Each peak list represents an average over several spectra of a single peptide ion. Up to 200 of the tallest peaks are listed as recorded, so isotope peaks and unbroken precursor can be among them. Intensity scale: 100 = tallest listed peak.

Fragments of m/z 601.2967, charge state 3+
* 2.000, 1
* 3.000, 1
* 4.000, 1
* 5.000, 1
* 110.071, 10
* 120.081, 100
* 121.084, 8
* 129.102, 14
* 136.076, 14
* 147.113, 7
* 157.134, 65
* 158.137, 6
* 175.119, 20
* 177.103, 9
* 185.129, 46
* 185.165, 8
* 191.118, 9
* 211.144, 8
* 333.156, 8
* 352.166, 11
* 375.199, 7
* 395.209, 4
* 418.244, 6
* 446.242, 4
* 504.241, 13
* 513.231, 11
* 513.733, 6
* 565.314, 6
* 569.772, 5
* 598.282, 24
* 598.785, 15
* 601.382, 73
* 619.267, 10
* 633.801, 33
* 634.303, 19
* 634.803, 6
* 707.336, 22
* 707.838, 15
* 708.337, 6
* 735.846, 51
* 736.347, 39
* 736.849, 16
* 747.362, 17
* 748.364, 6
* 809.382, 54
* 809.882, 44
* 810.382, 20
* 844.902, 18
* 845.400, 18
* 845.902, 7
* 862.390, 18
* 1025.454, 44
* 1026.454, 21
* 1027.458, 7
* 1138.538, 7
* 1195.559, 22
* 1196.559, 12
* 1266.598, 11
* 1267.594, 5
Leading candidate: LAFGFAGIYDKDEAER (99%)
Formula: C82H120N20O26
Explained intensity: 85%
Residues the ladder does not order: A14-E15
Peak labels:
ion	m/z
imm F	120.081
imm F 13C	121.084
imm Y	136.076
a2+	157.134
a2+ 13C	158.137
y1+	175.119
b2+	185.129
internal-GFAG	333.156
internal-FGF	352.166
y3+	375.199
y4+	504.241
y8++	513.231
y8++ 13C	513.733
y9++	569.772
y10++	598.282
y10++ 13C	598.785
y5+	619.267
y11++	633.801
y11++ 13C	634.303
y11++ 13C2	634.803
y12++	707.336
y12++ 13C	707.838
y12++ 13C2	708.337
y13++	735.846
y13++ 13C	736.347
y13++ 13C2	736.849
y6+	747.362
y6+ 13C	748.364
y14++	809.382
y14++ 13C	809.882
y14++ 13C2	810.382
y15++	844.902
y15++ 13C	845.400
y15++ 13C2	845.902
y7+	862.390
y8+	1025.454
y8+ 13C	1026.454
y8+ 13C2	1027.458
y9+	1138.538
y10+	1195.559
y10+ 13C	1196.559
y11+	1266.598
y11+ 13C	1267.594

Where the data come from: Sample species: Escherichia coli. Fragmentation = HCD.